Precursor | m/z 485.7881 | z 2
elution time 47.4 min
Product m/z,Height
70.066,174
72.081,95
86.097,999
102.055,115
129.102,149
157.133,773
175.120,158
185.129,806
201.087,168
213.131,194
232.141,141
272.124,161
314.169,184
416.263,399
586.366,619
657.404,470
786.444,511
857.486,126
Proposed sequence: LAEAVAAIGR
Est. probability: 98%
Runners-up: n/a
Elemental formula: C42H75N13O13; Calculated monoisotopic mass: 969.5607 Da; Matched intensity: 92%; Backbone bonds with an ion: 7 of 9; Measured neutral mass: 969.562 Da; Residues the ladder does not order: V5-A6, A7-I8
Peaks accounted for: V immonium 72.081; L/I immonium 86.097; E immonium 102.055; a2 157.133; y1 175.120; b2 185.129; internal AE 201.087; y2 232.141; internal AEA 272.124; b3 314.169; y4 416.263; y6 586.366; y7 657.404; y8 786.444; y9 857.486

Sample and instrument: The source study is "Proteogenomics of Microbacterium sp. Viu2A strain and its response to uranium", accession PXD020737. Organism of origin: Microbacterium sp. Proteins separated briefly by SDS-PAGE, excised as polyacrylamide bands, trypsin-digested; peptides analysed by nanoLC-MS/MS on a Q Exactive HF with a 180-min gradient. Experimental condition: strain: Viu2A. enzyme=trypsin. MS/MS acquired on Q Exactive HF.